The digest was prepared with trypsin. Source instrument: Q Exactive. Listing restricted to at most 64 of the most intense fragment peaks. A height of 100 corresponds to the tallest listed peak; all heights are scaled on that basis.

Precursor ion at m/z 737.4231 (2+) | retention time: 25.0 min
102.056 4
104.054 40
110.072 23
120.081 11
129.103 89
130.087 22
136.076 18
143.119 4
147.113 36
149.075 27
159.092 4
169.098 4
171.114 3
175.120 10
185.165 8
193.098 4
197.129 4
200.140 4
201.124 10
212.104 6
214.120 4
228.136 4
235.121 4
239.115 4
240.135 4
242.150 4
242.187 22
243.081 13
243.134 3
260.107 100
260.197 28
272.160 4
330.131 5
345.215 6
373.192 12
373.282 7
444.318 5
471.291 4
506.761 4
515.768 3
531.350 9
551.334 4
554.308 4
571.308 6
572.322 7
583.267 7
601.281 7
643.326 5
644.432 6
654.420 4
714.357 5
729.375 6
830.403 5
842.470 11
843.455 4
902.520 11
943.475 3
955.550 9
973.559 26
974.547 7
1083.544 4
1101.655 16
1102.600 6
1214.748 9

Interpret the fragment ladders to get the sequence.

A neutral mass of 1472.832 Da follows from the precursor at m/z 737.4231 with charge 2+.

y-ion series, C-terminus onward, starting at 19.018 (water plus a proton):
y1 147.113: +128.095 = K
y2 260.197: +113.084 = L/I
y3 373.282: +113.085 = L/I
y4 444.318: +71.036 = A
y5 531.350: +87.032 = S
y6 644.432: +113.082 = L/I
y8 902.520: +258.088 = a gap consistent with E + E
y9 973.559: +71.039 = A
y10 1101.655: +128.096 = K
y11 1214.748: +113.093 = L/I
From: last y ion; to: whole peptide (MH+); difference: 259.09 = tentatively C + R, or M + Q, order unknown

b ladder, read from the N-terminal end, beginning with a proton (1.007):
b2 260.107: +259.100 = tentatively C + R, or M + Q, order unknown
b3 373.192: +113.085 = L/I
b5 572.322: +199.130 = tentatively A + K, order unknown
b7 830.403: +258.081 = a gap consistent with E + E

Combined: <gap 259.100>LKA<gap 258.081>LSALLK. These steps give only the mass of each gap. Any L could be I.

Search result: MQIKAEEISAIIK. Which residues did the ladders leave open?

259.100: MQ, 259.099 by calculation
258.081: EE, 258.085 by calculation
The whole peptide comes to 1472.827 Da, against 1472.832 measured.

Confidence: very strong, 99%
Marked peaks: imm E (102.056), imm M (104.054), y1-H2O (129.103), y1-NH3 (130.087), y1 (147.113), int. KA (200.140), int. IS (201.124), int. QI (242.150), y2-H2O (242.187), b2-NH3 (243.081), int. EI (243.134), b2 (260.107), y2 (260.197), int. ISA (272.160), int. AEE (330.131), b3 (373.192), y3 (373.282), y4 (444.318), b9-H2O++ (506.761), b9++ (515.768), y5 (531.350), y10++ (551.334), b5-H2O (554.308), b5 (572.322), y6 (644.432), b7 (830.403), y8 (902.520), y9-H2O (955.550), y9 (973.559), b10-H2O (1083.544), y10 (1101.655), y11 (1214.748)